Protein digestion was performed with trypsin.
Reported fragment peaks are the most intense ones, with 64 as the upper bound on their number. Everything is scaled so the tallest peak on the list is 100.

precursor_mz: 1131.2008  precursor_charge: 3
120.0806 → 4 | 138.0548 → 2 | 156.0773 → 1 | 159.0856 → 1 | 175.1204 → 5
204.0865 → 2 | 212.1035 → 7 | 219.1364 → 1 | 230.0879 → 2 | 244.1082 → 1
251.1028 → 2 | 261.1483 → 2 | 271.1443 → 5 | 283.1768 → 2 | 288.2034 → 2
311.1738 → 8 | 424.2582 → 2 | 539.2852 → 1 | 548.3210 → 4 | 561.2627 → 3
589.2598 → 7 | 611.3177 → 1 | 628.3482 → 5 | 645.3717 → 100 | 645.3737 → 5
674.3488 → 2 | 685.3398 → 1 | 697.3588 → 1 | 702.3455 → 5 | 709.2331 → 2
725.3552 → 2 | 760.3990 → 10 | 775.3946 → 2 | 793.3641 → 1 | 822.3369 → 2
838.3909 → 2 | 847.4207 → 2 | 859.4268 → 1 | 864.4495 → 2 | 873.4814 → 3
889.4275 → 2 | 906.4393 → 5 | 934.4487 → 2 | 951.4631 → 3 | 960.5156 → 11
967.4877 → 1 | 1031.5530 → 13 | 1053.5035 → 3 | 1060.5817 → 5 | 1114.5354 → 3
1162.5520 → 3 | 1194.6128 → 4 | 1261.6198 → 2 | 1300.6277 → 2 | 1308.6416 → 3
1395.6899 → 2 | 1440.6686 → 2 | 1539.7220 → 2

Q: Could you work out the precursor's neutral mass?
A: 3390.581 Da, found by subtracting 1.00728 from the m/z and multiplying the difference by 3.

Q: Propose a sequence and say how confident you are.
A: DYPNVLGFFSGNEVINDDSNYASIDPPYIR
Conf.: 0.99

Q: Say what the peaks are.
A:
mz,ion
120.08,Imm-F
175.12,y1
212.10,internal PN
251.10,a2
288.20,y2
311.17,internal PNV
424.26,internal PNVL
548.32,y4
561.26,a5
589.26,b5
628.35,y5-NH3
645.37,y5
674.35,a6
702.35,b6
760.40,y6
873.48,y7
906.44,b8
960.52,y8
1031.55,y9
1053.50,b9
1194.61,y10
1308.64,y11
1395.69,y12
1539.72,b14

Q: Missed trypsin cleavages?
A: There are none.

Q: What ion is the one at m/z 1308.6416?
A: m/z 1308.6416: y11, the last 11 residues (NYASIDPPYIR), charge 1+.

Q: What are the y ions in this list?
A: y1, y2, y4, y5, y6, y7, y8, y9, y10, y11 and y12.